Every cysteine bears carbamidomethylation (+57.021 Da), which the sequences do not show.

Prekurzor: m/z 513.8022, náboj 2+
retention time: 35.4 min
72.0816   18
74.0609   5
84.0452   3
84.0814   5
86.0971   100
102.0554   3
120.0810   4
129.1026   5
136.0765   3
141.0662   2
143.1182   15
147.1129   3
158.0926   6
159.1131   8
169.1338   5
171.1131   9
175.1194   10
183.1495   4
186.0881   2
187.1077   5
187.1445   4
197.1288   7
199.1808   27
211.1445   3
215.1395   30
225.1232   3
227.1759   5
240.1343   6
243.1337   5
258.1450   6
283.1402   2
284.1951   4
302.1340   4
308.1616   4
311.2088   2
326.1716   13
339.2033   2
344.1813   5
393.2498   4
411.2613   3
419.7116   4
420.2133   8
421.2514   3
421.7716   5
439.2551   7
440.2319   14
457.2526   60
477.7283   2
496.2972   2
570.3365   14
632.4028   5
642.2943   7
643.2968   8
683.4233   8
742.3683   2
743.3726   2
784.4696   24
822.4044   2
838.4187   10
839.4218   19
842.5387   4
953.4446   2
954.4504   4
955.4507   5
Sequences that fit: {"EITLIPGQR": "very strong, 99%"}
Modifications: none
Formula: C45H79N13O14
Calculated mass: 1025.5869 Da
Precursor error: +2.8 ppm
Matched intensity: 53%
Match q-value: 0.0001
Observed mass: 1025.590 Da
Labelled peaks:
y(1) +R 175.12
y(4) +PGQ 457.25
y(5) +I 570.34
y(6) +L 683.42
y(7) +T 784.47
b(2) +EI 243.13
b(3) +T 344.18
y(1)-NH3 158.09
b(2)-H2O 225.12
b(3)-H2O 326.17
b(4)-H2O 439.26
a(1) 102.06
a(2) 215.14
int. IP-CO 183.15
int. GQ 186.09
int. IP 211.14
int. PGQ 283.14
imm T 74.06
imm E-H2O 84.05
imm L/I 86.10
Likely also present: IIGLSVDPVSDHQR, charge 3, m/z 512.61; its peaks: b(2) 227.18, b(3) 284.20, y(5) 642.29, y(7) 838.42, y(8) 953.44

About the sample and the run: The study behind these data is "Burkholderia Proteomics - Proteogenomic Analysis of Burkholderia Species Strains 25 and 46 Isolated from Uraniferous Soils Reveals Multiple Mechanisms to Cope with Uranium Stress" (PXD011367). Sample organism: Burkholderia sp. H5.7(2011). Experimental condition: strain: SRS-46; genome: SAMN08567954; material: cells; treatment: untreated (no uranium); dose: 0 µM uranium; time: 1 day; medium: 4 M medium with 0.04% yeast extract. Enzymatic digestion was performed using trypsin. Acquisition instrument: Q Exactive.